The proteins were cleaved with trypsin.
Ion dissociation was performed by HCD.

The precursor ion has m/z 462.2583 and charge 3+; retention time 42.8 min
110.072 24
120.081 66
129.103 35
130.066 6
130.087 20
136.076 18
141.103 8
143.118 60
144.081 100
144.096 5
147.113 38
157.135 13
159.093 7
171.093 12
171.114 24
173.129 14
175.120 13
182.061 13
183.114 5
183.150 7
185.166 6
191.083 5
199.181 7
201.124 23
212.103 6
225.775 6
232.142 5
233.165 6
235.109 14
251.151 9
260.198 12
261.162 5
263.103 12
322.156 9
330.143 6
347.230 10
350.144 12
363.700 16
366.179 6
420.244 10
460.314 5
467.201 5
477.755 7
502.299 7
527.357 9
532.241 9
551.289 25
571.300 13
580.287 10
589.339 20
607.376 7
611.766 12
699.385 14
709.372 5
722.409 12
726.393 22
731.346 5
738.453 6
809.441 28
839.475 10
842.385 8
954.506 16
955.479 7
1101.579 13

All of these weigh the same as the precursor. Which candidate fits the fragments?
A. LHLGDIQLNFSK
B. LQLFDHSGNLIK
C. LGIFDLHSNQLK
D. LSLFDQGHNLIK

C

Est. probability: 99%
What each peak is:
- 147.113: y1
- 260.198: y2
- 502.299: y4
- 589.339: y5
- 726.393: y6
- 363.700: y6++
- 839.475: y7
- 420.244: y7++
- 954.506: y8
- 477.755: y8++
- 1101.579: y9
- 551.289: y9++
- 171.114: b2
- 129.103: y1-H2O
- 130.087: y1-NH3
- 709.372: y6-NH3
- 143.118: a2
- 233.165: int(IF-CO)
- 235.109: int(FD-CO)
- 251.151: int(LH)
- 261.162: int(IF)
- 263.103: int(FD)
- 330.143: int(SNQ)
- 366.179: int(DLH)
- 467.201: int(HSNQ)
- 110.072: immonium H
- 120.081: immonium F